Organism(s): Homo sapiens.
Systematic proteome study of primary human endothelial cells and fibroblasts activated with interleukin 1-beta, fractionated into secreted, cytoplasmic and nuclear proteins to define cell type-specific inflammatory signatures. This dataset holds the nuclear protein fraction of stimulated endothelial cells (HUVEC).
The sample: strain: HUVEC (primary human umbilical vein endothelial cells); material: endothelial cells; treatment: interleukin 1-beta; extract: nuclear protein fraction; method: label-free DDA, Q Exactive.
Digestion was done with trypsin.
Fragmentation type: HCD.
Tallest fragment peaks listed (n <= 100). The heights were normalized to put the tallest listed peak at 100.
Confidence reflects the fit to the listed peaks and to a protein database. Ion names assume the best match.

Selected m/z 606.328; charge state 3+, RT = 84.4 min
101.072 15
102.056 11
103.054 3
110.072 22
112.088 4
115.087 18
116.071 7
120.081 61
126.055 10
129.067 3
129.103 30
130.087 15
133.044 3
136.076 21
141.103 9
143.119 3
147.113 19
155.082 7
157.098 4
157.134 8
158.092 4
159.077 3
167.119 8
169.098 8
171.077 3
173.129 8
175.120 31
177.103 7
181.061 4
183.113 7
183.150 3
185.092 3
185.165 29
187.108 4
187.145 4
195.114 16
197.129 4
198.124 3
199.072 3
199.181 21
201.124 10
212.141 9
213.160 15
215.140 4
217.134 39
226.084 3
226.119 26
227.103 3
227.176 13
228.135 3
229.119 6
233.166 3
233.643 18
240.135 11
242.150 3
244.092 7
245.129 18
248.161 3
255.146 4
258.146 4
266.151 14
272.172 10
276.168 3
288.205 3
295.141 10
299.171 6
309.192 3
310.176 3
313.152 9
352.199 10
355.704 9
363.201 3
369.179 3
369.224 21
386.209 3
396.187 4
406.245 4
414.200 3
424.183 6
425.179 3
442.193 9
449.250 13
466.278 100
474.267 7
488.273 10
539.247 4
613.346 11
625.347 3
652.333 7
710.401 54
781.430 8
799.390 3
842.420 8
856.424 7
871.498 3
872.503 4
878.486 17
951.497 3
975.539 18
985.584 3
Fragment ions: 175.120 -> y1 +R, 272.172 -> y2 +P, 369.224 -> y3 +P, 466.278 -> y4 +P, 233.643 -> y4++, 613.346 -> y5 +F, 710.401 -> y6 +P, 355.704 -> y6++, 781.430 -> y7 +A, 878.486 -> y8 +P, 975.539 -> y9 +P, 488.273 -> y9++, 213.160 -> b2 +LV, 842.420 -> b8, 158.092 -> y1-NH3, 255.146 -> y2-NH3, 352.199 -> y3-NH3, 449.250 -> y4-NH3, 185.165 -> a2, 141.103 -> int PA-CO, 157.098 -> int SP-CO, 167.119 -> int PP-CO, 169.098 -> int PA, 173.129 -> int VT-CO, 183.113 -> int VT-H2O, 185.092 -> int SP, 195.114 -> int PP, 198.124 -> int PQ-CO, 201.124 -> int VT, 217.134 -> int PF-CO, 226.119 -> int PQ, 227.103 -> int EP, 245.129 -> int PF, 266.151 -> int PPA, 295.141 -> int SPQ-H2O, 313.152 -> int SPQ, 363.201 -> int PPAP, 414.200 -> int TSPQ, 442.193 -> int PQSE, 539.247 -> int PQSEP, 101.072 -> imm(Q), 102.056 -> imm(E), 112.088 -> imm(R-NH3), 120.081 -> imm(F)
Sequence: LVTSPQSEPPAPFPPPR - 0.99
PTMs: none
Explained intensity: 65%
Protein match: Inactive tyrosine-protein kinase PEAK1 (PEAK1, Q9H792)
Position in protein: 858-874
Taxon: Homo sapiens
Precursor neutral mass: 1815.962 Da